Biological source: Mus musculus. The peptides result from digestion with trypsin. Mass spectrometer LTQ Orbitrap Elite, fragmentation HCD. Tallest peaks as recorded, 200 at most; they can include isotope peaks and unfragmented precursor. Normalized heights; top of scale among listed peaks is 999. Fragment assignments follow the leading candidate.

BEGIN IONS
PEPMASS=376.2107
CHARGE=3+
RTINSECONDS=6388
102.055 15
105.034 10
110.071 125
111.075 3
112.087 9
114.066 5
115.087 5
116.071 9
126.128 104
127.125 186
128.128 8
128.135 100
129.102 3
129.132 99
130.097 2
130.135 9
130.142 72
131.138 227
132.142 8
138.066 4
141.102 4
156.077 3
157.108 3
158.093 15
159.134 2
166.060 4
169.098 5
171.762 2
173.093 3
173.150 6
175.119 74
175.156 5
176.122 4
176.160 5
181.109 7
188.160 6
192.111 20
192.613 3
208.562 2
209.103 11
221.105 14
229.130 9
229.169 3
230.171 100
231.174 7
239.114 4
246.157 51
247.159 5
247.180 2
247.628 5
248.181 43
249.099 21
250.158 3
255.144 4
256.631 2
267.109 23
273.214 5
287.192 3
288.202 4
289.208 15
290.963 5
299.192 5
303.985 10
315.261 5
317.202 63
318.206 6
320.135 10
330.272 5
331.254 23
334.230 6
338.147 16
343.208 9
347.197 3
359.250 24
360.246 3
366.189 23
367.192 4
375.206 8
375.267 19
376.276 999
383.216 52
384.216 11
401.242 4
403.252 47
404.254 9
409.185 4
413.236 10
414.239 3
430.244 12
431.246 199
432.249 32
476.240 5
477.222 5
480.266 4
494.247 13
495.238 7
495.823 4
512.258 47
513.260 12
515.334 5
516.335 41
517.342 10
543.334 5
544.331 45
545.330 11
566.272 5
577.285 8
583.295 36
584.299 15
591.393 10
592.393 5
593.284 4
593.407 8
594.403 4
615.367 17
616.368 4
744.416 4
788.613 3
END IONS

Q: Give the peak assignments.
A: imm. E = 102.055, imm. H = 110.071, imm. H isotope = 111.075, imm. R-NH3 = 112.087, tag reporter = 126.128, tag reporter = 127.125, tag reporter = 128.128, tag reporter = 128.135, tag reporter = 129.132, tag reporter = 130.135, tag reporter = 130.142, tag reporter = 131.138, tag reporter isotope = 132.142, y1-H2O = 157.108, y1-NH3 = 158.093, y1 = 175.119, y1 isotope = 176.122, internal HA-CO = 181.109, y3++ = 192.111, y3++ isotope = 192.613, internal HA = 209.103, y2-NH3 = 229.130, whole tag = 230.171, whole tag isotope = 231.174, internal EH-CO = 239.114, y2 = 246.157, y2 isotope = 247.159, y4-H2O++ = 247.628, internal EH-H2O = 249.099, y4++ = 256.631, internal EH = 267.109, a1 = 289.208, b1 = 317.202, b1 isotope = 318.206, internal AEH-H2O = 320.135, internal AEH = 338.147, y3-NH3 = 366.189, y3-NH3 isotope = 367.192, y3 = 383.216, y3 isotope = 384.216, a2 = 403.252, a2 isotope = 404.254, internal AEHA = 409.185, b2-H2O = 413.236, b2-H2O isotope = 414.239, b2 = 431.246, b2 isotope = 432.249, y4-H2O = 494.247, y4 = 512.258, y4 isotope = 513.260, a3 = 516.335, a3 isotope = 517.342, b3 = 544.331, b3 isotope = 545.330, y5-NH3 = 566.272, y5 = 583.295, y5 isotope = 584.299, b4 = 615.367, b4 isotope = 616.368, b5 = 744.416

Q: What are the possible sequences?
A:
- [TMT6plex]-SNLAEHAR	secure

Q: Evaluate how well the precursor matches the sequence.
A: The error is +0.8 ppm relative to the theoretical m/z of 376.2104.

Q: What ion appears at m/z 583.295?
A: What appears at m/z 583.295 is y5, namely the last 5 residues (AEHAR), charge 1+.

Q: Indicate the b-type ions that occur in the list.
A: b1, b2, b3, b4 and b5.